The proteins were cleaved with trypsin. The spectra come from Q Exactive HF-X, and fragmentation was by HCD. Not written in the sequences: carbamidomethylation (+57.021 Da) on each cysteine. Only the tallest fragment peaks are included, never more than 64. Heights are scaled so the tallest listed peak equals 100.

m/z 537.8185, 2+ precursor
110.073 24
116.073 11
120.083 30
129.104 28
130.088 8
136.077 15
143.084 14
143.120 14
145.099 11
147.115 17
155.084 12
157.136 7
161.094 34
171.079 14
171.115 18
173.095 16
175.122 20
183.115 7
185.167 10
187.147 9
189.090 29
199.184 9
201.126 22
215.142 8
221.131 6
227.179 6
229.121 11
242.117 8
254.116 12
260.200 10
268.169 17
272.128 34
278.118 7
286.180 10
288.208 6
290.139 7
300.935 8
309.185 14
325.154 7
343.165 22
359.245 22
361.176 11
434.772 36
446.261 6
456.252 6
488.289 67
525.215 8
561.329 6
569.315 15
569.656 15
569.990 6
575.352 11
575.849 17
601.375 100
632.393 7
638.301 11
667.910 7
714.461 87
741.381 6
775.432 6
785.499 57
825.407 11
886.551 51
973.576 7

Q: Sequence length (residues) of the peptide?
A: 10 residues.

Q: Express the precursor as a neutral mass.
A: 1073.622 Da, the result of (m/z minus 1.00728) times 2.

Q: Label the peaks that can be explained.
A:
- y5, 601.375
- y6, 714.461
- y4, 488.289
- y7, 785.499
- y8, 886.551
- y8-H2O++, 434.772
- a2, 161.094
- b3-H2O, 272.128
- b2, 189.090
- y3, 359.245
- b4-H2O, 343.165
- y1, 175.122
- internal-TAL-H2O, 268.169
- internal-TA, 173.095
- b2-H2O, 171.079
- internal-TA-H2O, 155.084
- internal-TA-CO, 145.099
- b4, 361.176
- internal-TAL, 286.180
- internal-LI-CO, 199.184
- y9, 973.576
- b3, 290.139
- internal-LI, 227.179
- y2, 288.208
- b5-H2O, 456.252

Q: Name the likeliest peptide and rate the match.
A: TSTALIEALR - 99%

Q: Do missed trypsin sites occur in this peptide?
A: No missed cleavages.

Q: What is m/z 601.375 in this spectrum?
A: m/z 601.375 is assigned as y5, that is, the last 5 residues (IEALR), charge 1+.

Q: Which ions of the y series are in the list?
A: y1, y2, y3, y4, y5, y6, y7, y8 and y9.